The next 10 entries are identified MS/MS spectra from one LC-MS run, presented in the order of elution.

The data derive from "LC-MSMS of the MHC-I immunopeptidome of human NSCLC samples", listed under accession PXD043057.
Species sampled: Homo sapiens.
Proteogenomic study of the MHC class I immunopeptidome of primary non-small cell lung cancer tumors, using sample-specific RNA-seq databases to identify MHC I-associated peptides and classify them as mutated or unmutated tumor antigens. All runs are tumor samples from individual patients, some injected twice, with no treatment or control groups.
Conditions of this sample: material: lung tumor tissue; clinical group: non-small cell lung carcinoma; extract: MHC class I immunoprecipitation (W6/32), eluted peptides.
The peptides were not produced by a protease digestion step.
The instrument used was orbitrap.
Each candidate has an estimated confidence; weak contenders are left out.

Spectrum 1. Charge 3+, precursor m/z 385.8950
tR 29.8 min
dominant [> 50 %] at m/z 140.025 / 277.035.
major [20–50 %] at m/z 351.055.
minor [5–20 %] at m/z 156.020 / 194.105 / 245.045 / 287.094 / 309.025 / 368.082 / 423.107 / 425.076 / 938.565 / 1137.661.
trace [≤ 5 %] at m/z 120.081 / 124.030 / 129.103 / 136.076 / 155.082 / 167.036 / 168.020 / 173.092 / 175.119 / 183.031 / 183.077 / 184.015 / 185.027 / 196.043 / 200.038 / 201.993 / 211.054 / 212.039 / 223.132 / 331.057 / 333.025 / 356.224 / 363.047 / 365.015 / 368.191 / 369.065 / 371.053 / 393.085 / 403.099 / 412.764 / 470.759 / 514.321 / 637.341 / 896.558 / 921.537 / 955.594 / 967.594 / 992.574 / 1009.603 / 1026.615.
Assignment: EANLLRRQR (0.90)
Theoretical neutral mass: 1154.6632 Da
From protein: Serine/threonine-protein kinase TAO1 (TAOK1, Q7L7X3)
Position in protein: 600-608
Assigned peaks: 173.092 a_2, 175.119 y_1, 183.077 b_2-H2O, 356.224 y_5-NH3 2+, 412.764 y_6-NH3 2+, 938.565 y_7-NH3, 955.594 y_7, 1009.603 y_8-NH3, 1026.615 y_8

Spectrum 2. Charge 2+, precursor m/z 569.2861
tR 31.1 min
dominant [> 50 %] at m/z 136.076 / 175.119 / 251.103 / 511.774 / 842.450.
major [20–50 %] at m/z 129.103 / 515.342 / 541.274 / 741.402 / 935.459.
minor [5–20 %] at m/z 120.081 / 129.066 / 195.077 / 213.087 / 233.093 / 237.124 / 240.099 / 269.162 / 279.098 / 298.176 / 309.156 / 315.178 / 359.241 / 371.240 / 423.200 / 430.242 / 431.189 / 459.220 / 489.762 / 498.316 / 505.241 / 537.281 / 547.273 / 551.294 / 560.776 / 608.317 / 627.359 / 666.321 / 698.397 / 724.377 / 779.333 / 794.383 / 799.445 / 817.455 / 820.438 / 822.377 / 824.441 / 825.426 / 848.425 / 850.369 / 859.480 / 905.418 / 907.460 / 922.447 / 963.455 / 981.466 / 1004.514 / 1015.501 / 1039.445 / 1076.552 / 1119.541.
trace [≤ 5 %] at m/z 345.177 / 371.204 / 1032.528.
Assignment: DYTNERALR (0.99)
Theoretical neutral mass: 1136.5574 Da
From protein: DNA-directed RNA polymerase II subunit RPB1 (POLR2A, P24928)
Position in protein: 923-931
Assigned peaks: 136.076 imm Y, 175.119 y_1, 251.103 a_2, 279.098 b_2, 359.241 y_3, 371.204 y_6-NH3 2+, 430.242 y_7 2+, 498.316 y_4-NH3, 511.774 y_8 2+, 515.342 y_4, 560.776 prec-NH3 2+, 627.359 y_5-NH3, 741.402 y_6-NH3, 779.333 b_6, 822.377 a_7, 842.450 y_7-NH3, 850.369 b_7, 859.480 y_7, 935.459 a_8, 963.455 b_8

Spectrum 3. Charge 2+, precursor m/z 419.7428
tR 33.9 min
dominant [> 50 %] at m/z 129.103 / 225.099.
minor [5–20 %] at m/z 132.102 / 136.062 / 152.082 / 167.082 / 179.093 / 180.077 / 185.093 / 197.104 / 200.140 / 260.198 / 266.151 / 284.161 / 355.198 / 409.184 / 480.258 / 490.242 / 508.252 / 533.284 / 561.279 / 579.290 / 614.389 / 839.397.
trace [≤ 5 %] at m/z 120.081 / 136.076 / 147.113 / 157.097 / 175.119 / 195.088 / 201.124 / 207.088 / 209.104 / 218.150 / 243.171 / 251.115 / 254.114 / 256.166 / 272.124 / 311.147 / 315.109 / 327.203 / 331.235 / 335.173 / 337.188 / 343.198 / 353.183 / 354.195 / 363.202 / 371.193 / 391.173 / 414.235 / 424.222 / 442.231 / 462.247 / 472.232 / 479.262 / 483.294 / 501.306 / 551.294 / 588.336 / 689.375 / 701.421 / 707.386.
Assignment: HSPSVAKI (0.99)
Theoretical neutral mass: 837.4709 Da
From protein: Probable helicase senataxin (SETX, Q7Z333)
Position in protein: 1951-1958
Assigned peaks: 132.102 y_1, 197.104 a_2, 207.088 b_2-H2O, 225.099 b_2, 243.171 y_2-NH3, 254.114 int SPS-H2O, 260.198 y_2, 266.151 int PSV-H2O, 272.124 int SPS, 284.161 int PSV, 331.235 y_3, 354.195 b_7 2+, 355.198 int PSVA, 371.193 int SPSV, 391.173 b_4-H2O, 409.184 b_4, 480.258 a_5, 483.294 int PSVAK, 490.242 b_5-H2O, 508.252 b_5, 551.294 a_6, 561.279 b_6-H2O, 579.290 b_6, 614.389 y_6, 689.375 b_7-H2O, 701.421 y_7, 707.386 b_7

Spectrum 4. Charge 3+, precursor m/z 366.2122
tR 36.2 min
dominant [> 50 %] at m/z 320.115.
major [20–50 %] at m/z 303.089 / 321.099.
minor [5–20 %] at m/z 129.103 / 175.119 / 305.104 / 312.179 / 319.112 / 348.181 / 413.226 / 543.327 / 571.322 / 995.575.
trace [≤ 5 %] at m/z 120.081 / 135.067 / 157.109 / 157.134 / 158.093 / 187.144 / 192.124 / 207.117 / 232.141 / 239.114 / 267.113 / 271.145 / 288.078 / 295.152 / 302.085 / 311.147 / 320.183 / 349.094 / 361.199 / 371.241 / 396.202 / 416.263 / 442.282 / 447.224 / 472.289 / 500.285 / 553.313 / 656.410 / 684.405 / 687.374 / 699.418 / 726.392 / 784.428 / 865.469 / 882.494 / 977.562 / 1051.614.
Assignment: TLREALTHR (0.99)
Theoretical neutral mass: 1095.6149 Da
From protein: Unconventional myosin-Ic (MYO1C, O00159)
Position in protein: 348-356
Assigned peaks: 157.109 y_1-H2O, 158.093 y_1-NH3, 175.119 y_1, 187.144 a_2, 207.117 y_3 2+, 295.152 y_2-NH3, 312.179 y_2, 371.241 b_3, 396.202 y_3-NH3, 413.226 y_3, 472.289 a_4, 500.285 b_4, 543.327 a_5, 553.313 b_5-H2O, 571.322 b_5, 656.410 a_6, 684.405 b_6, 726.392 y_6, 865.469 y_7-NH3, 882.494 y_7, 977.562 y_8-H2O, 995.575 y_8

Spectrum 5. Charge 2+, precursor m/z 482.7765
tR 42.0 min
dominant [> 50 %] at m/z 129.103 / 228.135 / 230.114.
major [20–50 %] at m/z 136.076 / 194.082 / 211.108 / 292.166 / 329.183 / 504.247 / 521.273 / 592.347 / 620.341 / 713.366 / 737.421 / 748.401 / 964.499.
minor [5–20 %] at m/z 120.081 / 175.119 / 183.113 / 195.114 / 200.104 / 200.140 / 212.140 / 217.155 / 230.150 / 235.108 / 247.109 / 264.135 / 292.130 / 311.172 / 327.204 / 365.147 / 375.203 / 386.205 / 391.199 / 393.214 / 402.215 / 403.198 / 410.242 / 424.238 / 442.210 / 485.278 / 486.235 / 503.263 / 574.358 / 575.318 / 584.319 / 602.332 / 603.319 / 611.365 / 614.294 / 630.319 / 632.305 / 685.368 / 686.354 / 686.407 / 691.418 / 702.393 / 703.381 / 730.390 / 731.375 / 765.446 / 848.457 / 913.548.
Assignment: VQYKTQVV (0.99)
Theoretical neutral mass: 963.5389 Da
From protein: Cystatin-A (CSTA, P01040)
Position in protein: 41-48
Assigned peaks: 136.076 imm Y, 200.140 a_2, 211.108 b_2-NH3, 217.155 y_2, 228.135 b_2, 311.172 int TQV-H2O, 327.204 y_3-H2O, 329.183 int TQV, 375.203 int YKT-H2O, 391.199 b_3, 393.214 int YKT, 424.238 b_7 2+, 521.273 int QYKT, 574.358 y_5, 592.347 a_5, 602.332 b_5-H2O, 603.319 b_5-NH3, 620.341 b_5, 730.390 b_6-H2O, 731.375 b_6-NH3, 737.421 y_6, 748.401 b_6, 848.457 y_7-NH3

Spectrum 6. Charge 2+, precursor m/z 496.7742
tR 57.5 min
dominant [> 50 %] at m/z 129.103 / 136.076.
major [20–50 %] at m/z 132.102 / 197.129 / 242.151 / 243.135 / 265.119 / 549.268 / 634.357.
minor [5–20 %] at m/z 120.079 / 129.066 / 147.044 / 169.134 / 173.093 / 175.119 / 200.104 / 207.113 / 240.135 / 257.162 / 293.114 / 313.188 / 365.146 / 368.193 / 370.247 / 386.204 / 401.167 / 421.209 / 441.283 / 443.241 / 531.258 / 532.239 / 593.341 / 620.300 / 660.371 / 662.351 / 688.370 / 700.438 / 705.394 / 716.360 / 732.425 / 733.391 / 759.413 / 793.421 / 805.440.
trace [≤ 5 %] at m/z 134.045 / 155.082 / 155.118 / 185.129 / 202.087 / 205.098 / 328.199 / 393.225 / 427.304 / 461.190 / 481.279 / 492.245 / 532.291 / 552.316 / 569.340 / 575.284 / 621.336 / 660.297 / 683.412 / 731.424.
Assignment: YEKQLAQI (0.99)
Theoretical neutral mass: 991.5338 Da
Assigned peaks: 132.102 y_1, 136.076 imm Y, 242.151 y_2-H2O, 243.135 y_2-NH3, 265.119 a_2, 293.114 b_2, 313.188 y_3-H2O, 368.193 int EKQ-H2O, 370.247 int KQL, 386.204 int EKQ, 421.209 b_3, 441.283 int KQLA, 531.258 b_4-H2O, 532.239 b_4-NH3, 549.268 b_4, 634.357 a_5, 662.351 b_5, 683.412 y_6-NH3, 700.438 y_6, 705.394 a_6, 716.360 b_6-NH3, 733.391 b_6

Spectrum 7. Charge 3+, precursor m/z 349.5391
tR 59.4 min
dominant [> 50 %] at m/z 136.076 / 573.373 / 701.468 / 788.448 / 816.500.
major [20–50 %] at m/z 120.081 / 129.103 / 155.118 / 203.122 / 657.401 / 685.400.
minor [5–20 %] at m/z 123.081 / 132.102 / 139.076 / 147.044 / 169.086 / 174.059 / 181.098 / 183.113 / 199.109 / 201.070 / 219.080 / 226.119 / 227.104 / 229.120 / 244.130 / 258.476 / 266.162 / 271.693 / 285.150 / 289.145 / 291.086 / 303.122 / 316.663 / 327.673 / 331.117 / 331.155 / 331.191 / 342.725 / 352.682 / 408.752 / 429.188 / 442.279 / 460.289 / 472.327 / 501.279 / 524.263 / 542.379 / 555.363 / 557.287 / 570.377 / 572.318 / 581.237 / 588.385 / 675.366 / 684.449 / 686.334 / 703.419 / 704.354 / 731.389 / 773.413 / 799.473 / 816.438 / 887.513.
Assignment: VMDKTRALI (0.99)
Theoretical neutral mass: 1045.5954 Da
Assigned peaks: 132.102 y_1, 203.122 a_2, 342.725 y_6-NH3 2+, 408.752 y_7 2+, 442.279 int TRAL, 472.327 y_4, 501.279 int DKTR, 555.363 y_5-H2O, 573.373 y_5, 684.449 y_6-NH3, 701.468 y_6, 731.389 b_6, 799.473 y_7-NH3, 816.500 y_7

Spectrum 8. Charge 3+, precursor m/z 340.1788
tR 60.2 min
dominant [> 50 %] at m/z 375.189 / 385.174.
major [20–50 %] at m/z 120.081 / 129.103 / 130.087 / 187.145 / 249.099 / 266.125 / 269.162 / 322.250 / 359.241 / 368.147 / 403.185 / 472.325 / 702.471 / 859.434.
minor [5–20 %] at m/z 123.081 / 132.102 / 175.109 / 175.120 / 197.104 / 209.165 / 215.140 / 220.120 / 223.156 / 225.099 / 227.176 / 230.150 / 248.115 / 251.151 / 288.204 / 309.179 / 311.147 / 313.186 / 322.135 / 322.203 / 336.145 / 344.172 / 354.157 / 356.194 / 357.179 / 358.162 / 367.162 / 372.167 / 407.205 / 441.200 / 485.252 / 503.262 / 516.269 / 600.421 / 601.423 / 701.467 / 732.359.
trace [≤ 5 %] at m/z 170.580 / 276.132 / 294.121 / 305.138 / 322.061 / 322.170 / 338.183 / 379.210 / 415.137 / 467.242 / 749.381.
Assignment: HQHLFSHL (0.99)
Theoretical neutral mass: 1017.5144 Da
From protein: Zinc finger protein ZFPM2 (ZFPM2, Q8WW38)
Position in protein: 351-358
Assigned peaks: 120.081 imm F, 132.102 y_1, 197.104 int SH-CO, 225.099 int SH, 248.115 b_2-H2O, 249.099 b_2-NH3, 251.151 y_2-H2O, 266.125 b_2, 269.162 y_2, 338.183 y_3-H2O, 354.157 int FSH-H2O, 356.194 y_3, 372.167 int FSH, 375.189 a_3, 379.210 int QHL, 385.174 b_3-H2O, 403.185 b_3, 485.252 y_4-H2O, 503.262 y_4, 516.269 b_4, 732.359 b_6-H2O

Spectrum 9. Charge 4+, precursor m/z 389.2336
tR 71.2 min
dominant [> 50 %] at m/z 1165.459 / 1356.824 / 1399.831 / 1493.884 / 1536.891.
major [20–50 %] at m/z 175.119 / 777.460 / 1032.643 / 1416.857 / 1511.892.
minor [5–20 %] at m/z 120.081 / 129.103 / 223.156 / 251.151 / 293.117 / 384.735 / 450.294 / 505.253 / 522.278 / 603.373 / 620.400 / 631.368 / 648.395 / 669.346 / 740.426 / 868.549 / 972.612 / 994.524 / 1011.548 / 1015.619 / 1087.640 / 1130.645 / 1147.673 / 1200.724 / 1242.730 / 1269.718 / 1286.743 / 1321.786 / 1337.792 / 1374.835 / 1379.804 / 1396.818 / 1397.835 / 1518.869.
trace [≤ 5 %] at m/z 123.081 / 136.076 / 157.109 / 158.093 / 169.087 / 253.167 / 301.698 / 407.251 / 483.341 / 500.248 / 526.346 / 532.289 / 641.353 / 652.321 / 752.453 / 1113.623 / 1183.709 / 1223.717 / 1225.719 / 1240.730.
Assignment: HIRDFVSRIVRR (0.99)
Theoretical neutral mass: 1552.9063 Da
From protein: Collagen alpha-3(VI) chain (COL6A3, P12111)
Position in protein: 1454-1465
Assigned peaks: 120.081 imm F, 157.109 y_1-H2O, 158.093 y_1-NH3, 175.119 y_1, 223.156 a_2, 251.151 b_2, 384.735 prec-H2O 4+, 407.251 b_3, 505.253 b_4-NH3, 522.278 b_4, 526.346 y_4-NH3, 532.289 int IRDF, 641.353 a_5, 652.321 b_5-NH3, 669.346 b_5, 777.460 prec 2+, 868.549 y_7-NH3, 994.524 b_8-NH3, 1011.548 b_8, 1015.619 y_8-NH3, 1032.643 y_8, 1130.645 y_9-NH3, 1147.673 y_9, 1286.743 y_10-NH3, 1379.804 b_11, 1399.831 y_11-NH3, 1416.857 y_11

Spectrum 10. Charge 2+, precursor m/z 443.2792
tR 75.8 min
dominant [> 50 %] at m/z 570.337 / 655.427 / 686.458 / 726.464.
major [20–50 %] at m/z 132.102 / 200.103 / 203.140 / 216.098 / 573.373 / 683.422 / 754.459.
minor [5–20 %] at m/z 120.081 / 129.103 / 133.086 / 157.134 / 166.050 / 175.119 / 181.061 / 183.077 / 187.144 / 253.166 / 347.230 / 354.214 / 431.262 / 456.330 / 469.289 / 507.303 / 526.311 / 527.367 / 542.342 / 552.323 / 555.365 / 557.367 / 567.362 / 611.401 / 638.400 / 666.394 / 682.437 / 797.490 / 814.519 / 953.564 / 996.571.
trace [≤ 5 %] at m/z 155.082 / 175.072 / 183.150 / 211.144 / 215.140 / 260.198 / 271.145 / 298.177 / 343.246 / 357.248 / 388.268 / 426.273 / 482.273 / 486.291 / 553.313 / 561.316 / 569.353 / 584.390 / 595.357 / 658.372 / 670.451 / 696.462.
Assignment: AQIRTIAI (0.99)
Theoretical neutral mass: 884.5444 Da
From protein: ATP-citrate synthase (ACLY, P53396)
Position in protein: 589-596
Assigned peaks: 132.102 y_1, 183.077 b_2-NH3, 187.144 int TI-CO, 200.103 b_2, 203.140 y_2, 215.140 int TI, 469.289 b_4, 542.342 a_5, 552.323 b_5-H2O, 553.313 b_5-NH3, 555.365 y_5-H2O, 570.337 b_5, 573.373 y_5, 655.427 a_6, 666.394 b_6-NH3, 683.422 b_6, 686.458 y_6, 726.464 a_7, 754.459 b_7, 797.490 y_7-NH3, 814.519 y_7